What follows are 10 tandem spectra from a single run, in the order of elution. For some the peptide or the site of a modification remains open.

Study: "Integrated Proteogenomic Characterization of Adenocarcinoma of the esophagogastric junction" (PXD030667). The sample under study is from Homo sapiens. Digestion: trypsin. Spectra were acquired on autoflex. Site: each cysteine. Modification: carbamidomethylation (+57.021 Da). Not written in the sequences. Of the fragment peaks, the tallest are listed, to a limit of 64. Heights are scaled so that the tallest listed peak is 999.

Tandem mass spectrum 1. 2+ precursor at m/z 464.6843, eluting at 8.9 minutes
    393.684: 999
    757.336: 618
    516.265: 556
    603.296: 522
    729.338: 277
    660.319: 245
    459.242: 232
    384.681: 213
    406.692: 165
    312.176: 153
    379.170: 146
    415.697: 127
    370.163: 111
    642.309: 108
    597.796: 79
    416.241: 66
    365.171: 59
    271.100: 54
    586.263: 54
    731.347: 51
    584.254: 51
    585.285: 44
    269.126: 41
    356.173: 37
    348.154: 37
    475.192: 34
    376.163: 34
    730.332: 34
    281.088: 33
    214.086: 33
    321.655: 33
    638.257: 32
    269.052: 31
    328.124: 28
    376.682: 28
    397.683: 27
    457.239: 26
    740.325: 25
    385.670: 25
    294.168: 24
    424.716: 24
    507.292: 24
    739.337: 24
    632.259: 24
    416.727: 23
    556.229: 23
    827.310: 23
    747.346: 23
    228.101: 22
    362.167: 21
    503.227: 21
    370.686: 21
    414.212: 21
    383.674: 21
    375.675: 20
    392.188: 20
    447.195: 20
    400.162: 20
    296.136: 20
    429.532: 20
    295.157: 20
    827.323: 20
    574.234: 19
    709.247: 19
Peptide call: TS(ph)GSGFHR, fairly high, 95%
Peak identities: 312.176 y2; 459.242 y3; 516.265 y4; 603.296 y5; 660.319 y6; 827.310 y7; 269.052 b2; 294.168 y2-H2O; 585.285 y5-H2O; 642.309 y6-H2O; 321.655 y6-H2O++; 729.338 y7-H3PO4; 365.171 y7-H3PO4++; 415.697 parent-H3PO4++

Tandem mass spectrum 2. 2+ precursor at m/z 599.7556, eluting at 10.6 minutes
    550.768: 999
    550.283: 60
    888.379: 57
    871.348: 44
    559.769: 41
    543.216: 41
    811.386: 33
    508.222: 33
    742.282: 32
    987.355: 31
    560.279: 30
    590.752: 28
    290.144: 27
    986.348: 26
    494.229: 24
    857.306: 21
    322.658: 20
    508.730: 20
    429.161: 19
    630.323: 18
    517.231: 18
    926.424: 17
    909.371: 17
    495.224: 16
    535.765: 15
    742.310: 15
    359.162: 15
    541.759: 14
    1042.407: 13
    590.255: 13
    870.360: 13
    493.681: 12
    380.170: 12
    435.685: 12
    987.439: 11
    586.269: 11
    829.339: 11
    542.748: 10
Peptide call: LVEDERS(ph)DR, high, 99%
Peak identities: 290.144 y2; 742.282 y5; 857.306 y6; 429.161 y6++; 986.348 y7; 493.681 y7++; 543.216 y8++; 586.269 b5; 909.371 b7; 359.162 y3-H3PO4; 322.658 y5-H3PO4++; 380.170 y6-H3PO4++; 888.379 y7-H3PO4; 987.439 y8-H3PO4; 494.229 y8-H3PO4++; 811.386 b7-H3PO4; 926.424 b8-H3PO4; 550.768 parent-H3PO4++; 590.752 parent-H2O++; 987.355 y7 13C

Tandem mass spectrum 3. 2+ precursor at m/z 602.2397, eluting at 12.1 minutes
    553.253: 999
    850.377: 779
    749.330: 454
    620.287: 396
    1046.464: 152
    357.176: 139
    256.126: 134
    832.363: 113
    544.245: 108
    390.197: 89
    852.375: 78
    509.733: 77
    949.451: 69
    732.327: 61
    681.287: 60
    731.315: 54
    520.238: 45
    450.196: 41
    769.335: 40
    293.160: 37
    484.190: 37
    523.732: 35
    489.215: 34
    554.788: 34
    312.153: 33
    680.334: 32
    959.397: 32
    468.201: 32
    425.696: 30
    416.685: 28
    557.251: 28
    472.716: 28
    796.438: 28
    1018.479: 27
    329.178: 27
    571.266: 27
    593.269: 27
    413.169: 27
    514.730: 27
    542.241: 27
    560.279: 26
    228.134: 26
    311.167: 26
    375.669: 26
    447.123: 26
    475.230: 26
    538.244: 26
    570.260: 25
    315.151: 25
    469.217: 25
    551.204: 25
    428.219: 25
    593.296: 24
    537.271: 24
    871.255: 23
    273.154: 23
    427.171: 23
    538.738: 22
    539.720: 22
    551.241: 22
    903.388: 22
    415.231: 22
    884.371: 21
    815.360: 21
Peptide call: SS(ph)VTETEADGK, medium, 65%; or S(ph)SVTETEADGK, very low, 35%
Peak identities, taking the likeliest candidate: 390.197 y4; 620.287 y6; 749.330 y7; 850.377 y8; 425.696 y8++; 949.451 y9; 475.230 y9++; 731.315 y7-H2O; 832.363 y8-H2O; 416.685 y8-H2O++; 1018.479 y10-H3PO4; 509.733 y10-H3PO4++; 256.126 b3-H3PO4; 357.176 b4-H3PO4; 959.397 b10-H3PO4; 553.253 parent-H3PO4++

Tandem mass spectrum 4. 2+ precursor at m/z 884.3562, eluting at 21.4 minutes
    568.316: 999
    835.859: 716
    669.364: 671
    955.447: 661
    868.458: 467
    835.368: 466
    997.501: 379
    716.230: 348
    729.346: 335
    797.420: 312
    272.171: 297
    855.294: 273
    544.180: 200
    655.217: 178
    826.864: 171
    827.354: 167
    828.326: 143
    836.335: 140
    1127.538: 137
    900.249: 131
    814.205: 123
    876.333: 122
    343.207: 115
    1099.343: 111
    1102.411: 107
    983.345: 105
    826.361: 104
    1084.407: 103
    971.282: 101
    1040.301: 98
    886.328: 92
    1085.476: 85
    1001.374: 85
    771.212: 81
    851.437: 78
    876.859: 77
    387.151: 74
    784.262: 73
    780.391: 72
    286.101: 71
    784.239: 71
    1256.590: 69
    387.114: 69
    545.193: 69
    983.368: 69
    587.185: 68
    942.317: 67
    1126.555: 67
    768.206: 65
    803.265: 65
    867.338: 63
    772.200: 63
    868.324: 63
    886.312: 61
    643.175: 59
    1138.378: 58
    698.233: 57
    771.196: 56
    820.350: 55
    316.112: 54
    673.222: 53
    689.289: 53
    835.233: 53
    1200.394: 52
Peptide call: S(ph)TDEEEEAQTPQAPR, medium, 80%; or ST(ph)DEEEEAQTPQAPR, very low, 20%
Peak identities, taking the likeliest candidate: 272.171 y2; 343.207 y3; 568.316 y5; 669.364 y6; 797.420 y7; 868.458 y8; 997.501 y9; 1126.555 y10; 771.212 b6; 900.249 b7; 971.282 b8; 1099.343 b9; 1200.394 b10; 780.391 y7-NH3; 851.437 y8-NH3; 286.101 b3-H3PO4; 544.180 b5-H3PO4; 673.222 b6-H3PO4; 1001.374 b9-H3PO4; 1102.411 b10-H3PO4; 835.368 parent-H3PO4++

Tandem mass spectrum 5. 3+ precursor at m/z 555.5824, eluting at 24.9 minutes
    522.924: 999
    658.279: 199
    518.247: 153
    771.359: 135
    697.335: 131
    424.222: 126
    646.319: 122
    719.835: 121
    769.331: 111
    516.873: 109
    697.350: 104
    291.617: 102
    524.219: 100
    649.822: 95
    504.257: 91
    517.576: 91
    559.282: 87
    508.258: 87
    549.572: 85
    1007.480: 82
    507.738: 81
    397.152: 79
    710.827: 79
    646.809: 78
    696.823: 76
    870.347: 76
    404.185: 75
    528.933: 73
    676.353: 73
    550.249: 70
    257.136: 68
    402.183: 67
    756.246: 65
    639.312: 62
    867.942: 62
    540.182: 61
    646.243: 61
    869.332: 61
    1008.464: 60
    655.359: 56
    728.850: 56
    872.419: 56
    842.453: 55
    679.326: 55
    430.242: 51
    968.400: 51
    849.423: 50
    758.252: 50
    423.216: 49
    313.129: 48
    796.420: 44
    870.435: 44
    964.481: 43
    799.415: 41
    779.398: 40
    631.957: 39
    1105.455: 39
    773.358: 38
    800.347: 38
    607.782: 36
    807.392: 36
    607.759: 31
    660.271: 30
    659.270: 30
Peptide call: S(ph)ESRTDLVHHFEK, low, 50%; or SES(ph)RTDLVHHFEK, very low, 35%; or SESRT(ph)DLVHHFEK, very low, 10%
Peak identities, taking the likeliest candidate: 423.216 y3; 697.335 y5; 540.182 b4; 756.246 b6; 869.332 b7; 968.400 b8; 1105.455 b9; 679.326 y5-H2O; 658.279 b6-H3PO4; 771.359 b7-H3PO4; 870.435 b8-H3PO4; 1007.480 b9-H3PO4; 710.827 b12-H3PO4++; 522.924 parent-H3PO4+++; 549.572 parent-H2O+++

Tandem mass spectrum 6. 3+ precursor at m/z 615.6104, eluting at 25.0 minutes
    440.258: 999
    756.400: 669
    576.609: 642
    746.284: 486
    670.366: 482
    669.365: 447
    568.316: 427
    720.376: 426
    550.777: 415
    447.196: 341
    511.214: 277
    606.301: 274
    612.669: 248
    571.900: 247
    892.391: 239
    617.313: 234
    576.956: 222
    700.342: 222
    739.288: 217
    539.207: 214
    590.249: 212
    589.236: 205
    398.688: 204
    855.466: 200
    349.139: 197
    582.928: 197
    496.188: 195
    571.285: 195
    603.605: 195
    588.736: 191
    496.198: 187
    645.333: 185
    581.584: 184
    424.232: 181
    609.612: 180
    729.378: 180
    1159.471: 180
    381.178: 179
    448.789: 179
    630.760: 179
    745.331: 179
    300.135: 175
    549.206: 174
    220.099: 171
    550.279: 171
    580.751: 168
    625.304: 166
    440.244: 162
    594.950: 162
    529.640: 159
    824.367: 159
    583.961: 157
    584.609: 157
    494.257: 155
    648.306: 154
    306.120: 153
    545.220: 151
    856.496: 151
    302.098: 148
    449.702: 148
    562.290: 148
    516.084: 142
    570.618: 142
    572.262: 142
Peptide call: ALS(ph)HQEPM(ox)VSTQPAPR, fairly high, 90%
Peak identities: 440.258 y4; 568.316 y5; 669.365 y6; 756.400 y7; 855.466 y8; 550.279 y10++; 746.284 b6; 545.220 b9++; 588.736 b10++; 648.306 b6-H3PO4; 892.391 b8-H3PO4; 630.760 b11-NH3++; 609.612 parent-H2O+++; 589.236 b10++ 13C

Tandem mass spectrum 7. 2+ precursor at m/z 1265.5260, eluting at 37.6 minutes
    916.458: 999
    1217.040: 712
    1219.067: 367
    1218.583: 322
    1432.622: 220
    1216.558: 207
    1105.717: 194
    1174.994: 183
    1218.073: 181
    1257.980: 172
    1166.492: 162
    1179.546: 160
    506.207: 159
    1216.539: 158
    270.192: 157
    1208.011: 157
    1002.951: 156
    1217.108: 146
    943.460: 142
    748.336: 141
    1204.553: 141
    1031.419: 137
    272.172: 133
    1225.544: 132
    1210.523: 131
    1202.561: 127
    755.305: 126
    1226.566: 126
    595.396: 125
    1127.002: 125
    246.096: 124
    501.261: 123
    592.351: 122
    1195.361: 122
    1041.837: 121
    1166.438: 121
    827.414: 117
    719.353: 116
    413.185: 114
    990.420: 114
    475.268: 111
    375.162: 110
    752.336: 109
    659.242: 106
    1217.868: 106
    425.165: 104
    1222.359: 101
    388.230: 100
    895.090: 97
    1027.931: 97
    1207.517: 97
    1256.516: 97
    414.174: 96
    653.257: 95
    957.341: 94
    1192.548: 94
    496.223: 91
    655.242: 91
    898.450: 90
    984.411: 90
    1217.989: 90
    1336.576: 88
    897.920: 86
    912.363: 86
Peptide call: LRS(ph)SEVCADCSGPDPSWASVNR, low, 55%; or LRSS(ph)EVCADCSGPDPSWASVNR, very low, 35%
Peak identities, taking the likeliest candidate: 388.230 y3; 475.268 y4; 916.458 y8; 1432.622 y13; 270.192 b2; 653.257 b5; 752.336 b6; 912.363 b7; 898.450 y8-H2O; 506.207 b4-H2O; 1216.539 parent-H3PO4++; 1256.516 parent-H2O++

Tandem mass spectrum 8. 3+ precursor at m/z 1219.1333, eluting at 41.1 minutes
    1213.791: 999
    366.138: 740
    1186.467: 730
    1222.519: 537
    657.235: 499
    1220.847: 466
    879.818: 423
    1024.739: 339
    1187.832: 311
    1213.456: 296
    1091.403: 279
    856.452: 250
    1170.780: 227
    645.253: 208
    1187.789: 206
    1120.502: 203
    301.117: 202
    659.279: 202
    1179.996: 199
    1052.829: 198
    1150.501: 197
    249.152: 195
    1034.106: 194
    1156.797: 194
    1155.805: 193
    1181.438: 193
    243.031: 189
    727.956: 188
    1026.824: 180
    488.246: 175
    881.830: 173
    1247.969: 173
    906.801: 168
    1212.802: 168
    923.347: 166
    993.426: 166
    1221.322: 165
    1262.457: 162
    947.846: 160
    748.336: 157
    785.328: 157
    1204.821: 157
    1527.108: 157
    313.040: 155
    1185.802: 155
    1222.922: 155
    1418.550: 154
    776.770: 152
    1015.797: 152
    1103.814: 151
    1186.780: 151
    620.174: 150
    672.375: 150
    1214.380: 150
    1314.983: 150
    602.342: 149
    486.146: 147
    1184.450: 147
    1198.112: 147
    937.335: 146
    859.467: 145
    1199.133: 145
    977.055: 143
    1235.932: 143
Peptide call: IALESEGRPEEQM(ox)ES(ph)DNCS(ph)GGDDDWTHLSSK, very low, 5%; or IALESEGRPEEQM(ox)ES(ph)DNCSGGDDDWTHLSS(ph)K, very low, 5%; or IALESEGRPEEQM(ox)ESDNCSGGDDDWTHLS(ph)S(ph)K, very low, 5%; or IALESEGRPEEQM(ox)ESDNCSGGDDDWT(ph)HLSS(ph)K, very low, 5%
Peak identities, taking the likeliest candidate: 672.375 y6; 659.279 y12++; 879.818 y15++; 937.335 y16++; 1222.922 y20++; 1181.438 y30+++; 856.452 b8; 1214.380 y20-NH3++; 1186.467 parent-H3PO4+++; 1213.456 parent-NH3+++; 1213.791 parent-NH3+++ 13C

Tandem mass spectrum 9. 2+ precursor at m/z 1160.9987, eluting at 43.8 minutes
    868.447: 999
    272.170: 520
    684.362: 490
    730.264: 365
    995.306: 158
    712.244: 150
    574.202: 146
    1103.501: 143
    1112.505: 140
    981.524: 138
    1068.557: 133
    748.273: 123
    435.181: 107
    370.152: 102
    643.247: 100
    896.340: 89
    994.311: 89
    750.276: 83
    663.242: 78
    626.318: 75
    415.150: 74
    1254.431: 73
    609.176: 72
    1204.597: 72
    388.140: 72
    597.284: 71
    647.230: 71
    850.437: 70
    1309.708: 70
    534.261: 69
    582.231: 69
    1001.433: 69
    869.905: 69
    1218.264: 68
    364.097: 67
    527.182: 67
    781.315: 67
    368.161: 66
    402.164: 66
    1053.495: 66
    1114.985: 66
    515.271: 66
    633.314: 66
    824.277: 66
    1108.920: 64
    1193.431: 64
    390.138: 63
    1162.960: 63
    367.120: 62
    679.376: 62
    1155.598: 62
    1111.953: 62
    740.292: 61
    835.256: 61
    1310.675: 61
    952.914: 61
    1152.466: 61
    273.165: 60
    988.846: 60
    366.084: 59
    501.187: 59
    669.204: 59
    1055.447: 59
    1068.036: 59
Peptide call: ADGGTGDSSPS(ph)PGSSLPSPLSDPR, low, 60%; or ADGGTGDSS(ph)PSPGSSLPSPLSDPR, very low, 20%; or ADGGTGDS(ph)SPSPGSSLPSPLSDPR, very low, 5%
Peak identities, taking the likeliest candidate: 272.170 y2; 684.362 y6; 868.447 y8; 981.524 y9; 1068.557 y10; 1155.598 y11; 402.164 b5; 574.202 b7; 748.273 b9; 850.437 y8-H2O; 730.264 b9-H2O; 994.311 b11-H2O; 1152.466 parent-NH3++; 597.284 int PSPLSD

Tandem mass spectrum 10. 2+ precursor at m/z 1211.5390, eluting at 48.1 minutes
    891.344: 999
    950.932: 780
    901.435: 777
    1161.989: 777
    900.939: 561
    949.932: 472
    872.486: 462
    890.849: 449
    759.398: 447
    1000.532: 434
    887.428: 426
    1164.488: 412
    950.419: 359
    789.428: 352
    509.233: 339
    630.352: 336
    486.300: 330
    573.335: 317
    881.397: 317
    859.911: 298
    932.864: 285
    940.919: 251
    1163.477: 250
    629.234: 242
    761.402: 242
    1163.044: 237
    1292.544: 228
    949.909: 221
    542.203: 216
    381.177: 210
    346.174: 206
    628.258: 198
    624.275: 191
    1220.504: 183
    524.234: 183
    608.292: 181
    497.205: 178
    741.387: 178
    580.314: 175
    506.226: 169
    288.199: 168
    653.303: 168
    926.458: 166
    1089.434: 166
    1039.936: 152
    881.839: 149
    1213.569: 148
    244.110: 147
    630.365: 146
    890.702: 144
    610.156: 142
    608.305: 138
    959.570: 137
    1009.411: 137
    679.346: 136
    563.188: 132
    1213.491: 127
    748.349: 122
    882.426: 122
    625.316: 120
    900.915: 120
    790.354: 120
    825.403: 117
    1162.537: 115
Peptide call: (pyro)-QPVSEPPADQVASDMPHS(ph)PTLR, fairly high, 85%
Peak identities: 288.199 y2; 486.300 y4; 653.303 y5; 790.354 y6; 887.428 y7; 1220.504 y10; 949.932 y17++; 524.234 b5; 789.428 y7-H3PO4; 900.939 y17-H3PO4++; 940.919 y17-H2O++; 506.226 b5-H2O; 1162.537 parent-H3PO4++; 381.177 int PPAD; 509.233 int PPADQ; 608.305 int PPADQV; 901.435 y17-H3PO4++ 13C; 1163.044 parent-H3PO4++ 13C